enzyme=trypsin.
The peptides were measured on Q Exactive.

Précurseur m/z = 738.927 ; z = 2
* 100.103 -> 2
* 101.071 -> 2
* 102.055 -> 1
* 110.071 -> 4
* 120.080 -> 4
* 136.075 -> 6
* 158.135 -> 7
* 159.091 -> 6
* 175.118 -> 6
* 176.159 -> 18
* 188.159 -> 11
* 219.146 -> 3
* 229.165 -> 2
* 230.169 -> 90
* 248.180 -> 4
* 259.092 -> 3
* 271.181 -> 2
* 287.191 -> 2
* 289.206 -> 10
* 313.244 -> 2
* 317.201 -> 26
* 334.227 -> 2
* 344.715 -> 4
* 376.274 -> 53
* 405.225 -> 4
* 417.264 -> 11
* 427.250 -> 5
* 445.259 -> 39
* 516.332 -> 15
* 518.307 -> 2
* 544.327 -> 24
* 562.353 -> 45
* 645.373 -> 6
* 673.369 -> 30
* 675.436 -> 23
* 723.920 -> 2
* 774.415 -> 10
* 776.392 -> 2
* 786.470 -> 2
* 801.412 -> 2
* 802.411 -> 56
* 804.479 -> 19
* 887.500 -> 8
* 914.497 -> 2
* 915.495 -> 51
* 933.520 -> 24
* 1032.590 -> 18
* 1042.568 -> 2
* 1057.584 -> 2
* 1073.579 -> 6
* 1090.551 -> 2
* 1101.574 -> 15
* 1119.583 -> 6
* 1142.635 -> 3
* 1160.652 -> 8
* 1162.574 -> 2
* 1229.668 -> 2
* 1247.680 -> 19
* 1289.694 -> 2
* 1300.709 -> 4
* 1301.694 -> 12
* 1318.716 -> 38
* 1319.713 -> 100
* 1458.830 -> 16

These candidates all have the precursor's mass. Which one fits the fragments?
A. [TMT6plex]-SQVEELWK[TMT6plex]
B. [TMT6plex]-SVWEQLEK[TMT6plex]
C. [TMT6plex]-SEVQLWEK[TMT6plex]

A
Count of matched b and y ions: 14 for A, 4 for B and 7 for C.

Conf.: 99%
Peak labels: 101.071 [imm Q], 102.055 [imm E], 159.091 [imm W], 230.169 [cleaved tag], 259.092 [internal EE], 289.206 [a1], 317.201 [b1], 376.274 [y1], 417.264 [a2], 427.250 [b2-H2O], 445.259 [b2], 516.332 [a3], 544.327 [b3], 562.353 [y2], 645.373 [a4], 673.369 [b4], 675.436 [y3], 774.415 [a5], 786.470 [y4-H2O], 802.411 [b5], 804.479 [y4], 887.500 [a6], 915.495 [b6], 933.520 [y5], 1032.590 [y6], 1073.579 [a7], 1101.574 [b7], 1142.635 [y7-H2O], 1160.652 [y7]